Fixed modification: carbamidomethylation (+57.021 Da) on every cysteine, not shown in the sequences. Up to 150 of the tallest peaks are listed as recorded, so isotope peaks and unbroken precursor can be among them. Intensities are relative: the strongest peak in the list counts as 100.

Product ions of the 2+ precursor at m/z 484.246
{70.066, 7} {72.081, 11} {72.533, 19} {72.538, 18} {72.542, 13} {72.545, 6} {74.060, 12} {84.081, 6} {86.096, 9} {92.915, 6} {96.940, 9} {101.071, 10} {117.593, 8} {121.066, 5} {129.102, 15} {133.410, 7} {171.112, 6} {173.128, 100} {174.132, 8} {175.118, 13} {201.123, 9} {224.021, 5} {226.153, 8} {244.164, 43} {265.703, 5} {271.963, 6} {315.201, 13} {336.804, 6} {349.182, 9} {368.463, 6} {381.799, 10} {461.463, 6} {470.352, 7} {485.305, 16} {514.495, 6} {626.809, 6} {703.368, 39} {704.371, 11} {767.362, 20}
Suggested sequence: TVGTM[Oxidation]LSSR (prob. 90%)
Chemical formula: C38H70N12O15S | Monoisotopic mass: 966.4804 Da | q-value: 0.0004 | Species: Nitrospira moscoviensis | Order taken from the database: T1-V2, G3-L6
Interpreted peaks: 175.118 [y1], 349.182 [y3], 767.362 [y7], 201.123 [b2], 74.060 [a1], 173.128 [a2], 72.081 [imm V], 86.096 [imm L/I], 174.132 [a2 M+1]

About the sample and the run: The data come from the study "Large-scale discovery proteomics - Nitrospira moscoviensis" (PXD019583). The sample under study is from Nitrospira moscoviensis. Sample details: run type: fraction series; strain: M-1; genome: NZ_CP011801.1; material: cells; medium: NOB mineral salts medium with nitrite; setting: membrane bioreactor, steady state; extract: soluble protein fraction, high pH reversed-phase fractionated; fraction: high pH fraction 4. The enzyme used for digestion was trypsin. Source instrument: Q Exactive.